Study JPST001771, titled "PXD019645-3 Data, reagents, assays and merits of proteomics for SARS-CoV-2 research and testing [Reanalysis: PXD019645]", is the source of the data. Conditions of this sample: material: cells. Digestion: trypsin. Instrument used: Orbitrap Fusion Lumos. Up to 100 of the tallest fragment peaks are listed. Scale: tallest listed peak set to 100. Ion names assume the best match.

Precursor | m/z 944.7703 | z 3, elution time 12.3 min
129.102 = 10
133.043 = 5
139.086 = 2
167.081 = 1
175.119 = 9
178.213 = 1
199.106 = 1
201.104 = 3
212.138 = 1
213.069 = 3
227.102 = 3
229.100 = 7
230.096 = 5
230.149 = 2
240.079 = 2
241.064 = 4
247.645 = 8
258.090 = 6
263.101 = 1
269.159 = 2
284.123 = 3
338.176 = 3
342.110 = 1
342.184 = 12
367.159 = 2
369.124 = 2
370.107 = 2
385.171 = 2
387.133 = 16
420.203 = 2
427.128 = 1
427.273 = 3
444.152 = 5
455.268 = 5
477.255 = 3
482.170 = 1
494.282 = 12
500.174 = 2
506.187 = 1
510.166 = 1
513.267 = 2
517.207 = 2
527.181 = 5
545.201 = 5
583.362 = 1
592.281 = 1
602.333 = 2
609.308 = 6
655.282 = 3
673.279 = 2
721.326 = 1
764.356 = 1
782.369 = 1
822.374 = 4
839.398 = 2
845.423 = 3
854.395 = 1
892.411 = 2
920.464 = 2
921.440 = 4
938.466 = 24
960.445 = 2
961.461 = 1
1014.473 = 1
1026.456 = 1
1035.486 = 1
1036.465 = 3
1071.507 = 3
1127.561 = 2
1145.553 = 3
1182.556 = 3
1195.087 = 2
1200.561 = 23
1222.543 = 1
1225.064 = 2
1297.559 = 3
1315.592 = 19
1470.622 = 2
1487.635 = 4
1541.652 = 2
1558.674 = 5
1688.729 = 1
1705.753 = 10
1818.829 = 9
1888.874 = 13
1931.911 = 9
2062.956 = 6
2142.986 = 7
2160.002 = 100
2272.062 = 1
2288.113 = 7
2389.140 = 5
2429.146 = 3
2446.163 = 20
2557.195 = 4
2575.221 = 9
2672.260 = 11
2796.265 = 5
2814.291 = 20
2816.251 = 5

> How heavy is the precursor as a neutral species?
The expression (m/z − 1.00728) × 3 evaluates to 2831.289 Da.

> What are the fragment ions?
y(1) 175.119 | y(3) 494.282 | y(3)^2 247.645 | y(4) 609.308 | y(6) 839.398 | y(6)^2 420.203 | y(7) 938.466 | y(9) 1200.561 | y(10) 1315.592 | y(12) 1487.635 | y(13) 1558.674 | y(14) 1705.753 | y(15) 1818.829 | y(16) 1931.911 | y(17) 2062.956 | y(18) 2160.002 | y(19) 2288.113 | y(20) 2389.140 | y(20)^2 1195.087 | y(21) 2446.163 | y(22) 2575.221 | y(23) 2672.260 | b(2) 258.090 | b(3) 387.133 | b(4) 444.152 | b(5) 545.201 | b(9) 1014.473 | b(10) 1127.561 | y(3)-NH3 477.255 | y(4)-NH3 592.281 | y(5)-NH3 721.326 | y(6)-NH3 822.374 | y(7)-H2O 920.464 | y(7)-NH3 921.440 | y(8)-H2O 1035.486 | y(8)-NH3 1036.465 | y(9)-H2O 1182.556 | y(12)-NH3 1470.622 | y(13)-NH3 1541.652 | y(14)-NH3 1688.729 | y(18)-NH3 2142.986 | y(18)-H2O^2 1071.507 | y(21)-NH3 2429.146 | y(22)-H2O 2557.195 | b(2)-H2O 240.079 | b(3)-H2O 369.124 | b(6)-H2O 655.282 | a(1) 133.043 | a(2) 230.096 | a(5) 517.207 | PE-CO internal 199.106 | PM-CO internal 201.104 | TK-H2O internal 212.138 | PE internal 227.102 | PM internal 229.100 | TK internal 230.149 | DF internal 263.101 | PEG internal 284.123 | PML internal 342.184 | PEGT internal 385.171 | PMLI internal 455.268 | PEGTK internal 513.267 | PMLIF internal 602.333

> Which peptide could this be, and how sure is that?
  C[+57.0215]PEGTKPMLIFAGDDFDVTEDYRR (confidence 99%)